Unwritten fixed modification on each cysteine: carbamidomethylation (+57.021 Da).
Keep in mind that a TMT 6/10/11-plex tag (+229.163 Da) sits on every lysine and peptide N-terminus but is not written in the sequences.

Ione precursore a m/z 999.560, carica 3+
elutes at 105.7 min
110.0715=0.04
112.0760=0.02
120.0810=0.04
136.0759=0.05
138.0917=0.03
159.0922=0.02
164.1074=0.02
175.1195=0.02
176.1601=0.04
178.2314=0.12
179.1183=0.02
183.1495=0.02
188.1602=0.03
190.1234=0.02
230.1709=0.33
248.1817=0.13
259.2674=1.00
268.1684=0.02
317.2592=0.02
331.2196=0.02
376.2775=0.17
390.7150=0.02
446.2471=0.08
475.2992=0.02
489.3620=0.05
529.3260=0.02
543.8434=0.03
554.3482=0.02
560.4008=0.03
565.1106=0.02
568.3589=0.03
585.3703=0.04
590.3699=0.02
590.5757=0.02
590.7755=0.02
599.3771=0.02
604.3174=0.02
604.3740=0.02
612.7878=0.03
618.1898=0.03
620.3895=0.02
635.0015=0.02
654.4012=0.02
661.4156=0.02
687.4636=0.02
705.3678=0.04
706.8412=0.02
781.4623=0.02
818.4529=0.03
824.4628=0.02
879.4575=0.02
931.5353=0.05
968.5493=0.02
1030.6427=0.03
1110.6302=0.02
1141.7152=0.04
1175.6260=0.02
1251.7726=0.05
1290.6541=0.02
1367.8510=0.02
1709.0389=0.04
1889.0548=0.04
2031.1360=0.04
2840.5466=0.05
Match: TDGTTILGADDKAGLAAMFEAIK
Conf.: probable, 90%
Monoisotopic mass: 2995.6509 Da
Source protein: Uncharacterized protein YqjE (yqjE, P54542)
Position in protein: 97-119
Protein's organism: Bacillus subtilis
Precursor neutral mass: 2995.658 Da
Order taken from the database: G3-T4, G8-E20
Fragment annotation:
120.0810 → immonium F
230.1709 → cleaved tag
331.2196 → b1
376.2775 → y1
446.2471 → b2
489.3620 → y2
560.4008 → y3
604.3174 → b4
705.3678 → b5
818.4529 → b6
931.5353 → b7

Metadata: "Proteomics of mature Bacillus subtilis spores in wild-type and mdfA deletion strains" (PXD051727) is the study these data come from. Sample organism: Bacillus subtilis PY79. The study asks how metabolic differentiation during sporulation, which depends on the mdfA (yjbA) gene, affects the proteome of mature Bacillus subtilis spores. Wild-type and mdfA deletion spores were labelled with two TMT10plex tags (129C and 130N), combined, and split into eight high-pH reversed-phase fractions. Recorded for this sample: strain: PY79; material: mature spores; extract: high pH reversed-phase peptide fraction; fraction: 6. Proteolysis was carried out with trypsin. The spectra were recorded on Orbitrap Fusion.